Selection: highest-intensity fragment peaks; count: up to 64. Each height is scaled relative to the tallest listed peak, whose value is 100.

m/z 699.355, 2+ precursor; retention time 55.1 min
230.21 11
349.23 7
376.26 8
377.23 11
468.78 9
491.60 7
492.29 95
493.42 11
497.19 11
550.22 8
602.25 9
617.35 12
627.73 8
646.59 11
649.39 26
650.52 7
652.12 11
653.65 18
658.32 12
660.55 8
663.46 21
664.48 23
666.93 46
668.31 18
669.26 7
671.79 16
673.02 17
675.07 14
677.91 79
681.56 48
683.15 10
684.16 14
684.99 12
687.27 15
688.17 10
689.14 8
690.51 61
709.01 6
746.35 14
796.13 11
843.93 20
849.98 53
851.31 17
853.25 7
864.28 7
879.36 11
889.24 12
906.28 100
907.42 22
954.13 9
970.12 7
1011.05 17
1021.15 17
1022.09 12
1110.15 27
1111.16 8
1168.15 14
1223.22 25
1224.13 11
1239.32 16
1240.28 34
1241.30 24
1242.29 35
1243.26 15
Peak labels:
y6 602.25
b3 652.12
parent-H2O++ 690.51
b4 709.01
y8 746.35
b5 796.13
b6 853.25
y9 906.28
y9 M+1 907.42
b7 954.13
b8 1011.05
y10 1021.15
y10 M+1 1022.09
b9 1110.15
b9 M+1 1111.16
b10 1223.22
b10 M+1 1224.13
Candidate: (tmt)-FDC(cam)GSGTGVLR (almost certain, 99%)
Formula: C56[13C]4H97N16[15N]O19S
Calculated monoisotopic mass: 1396.6972 Da
Intensity explained: 29%
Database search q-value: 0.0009
Protein: Pikachurin (EGFLAM, Q63HQ2)
Precursor neutral mass: 1396.695 Da

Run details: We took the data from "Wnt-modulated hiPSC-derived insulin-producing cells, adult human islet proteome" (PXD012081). The biological source of the sample is Homo sapiens. Experimental condition: run type: fraction series; material: hiPSC-derived pancreatic endocrine cells and adult pancreatic islets (mixed in TMT pool); extract: basic pH reversed-phase peptide fraction. The digestion used trypsin. Mass spectrometer: Orbitrap Fusion. Fragmentation method: CID. Fragment tolerance: 0.5 m/z.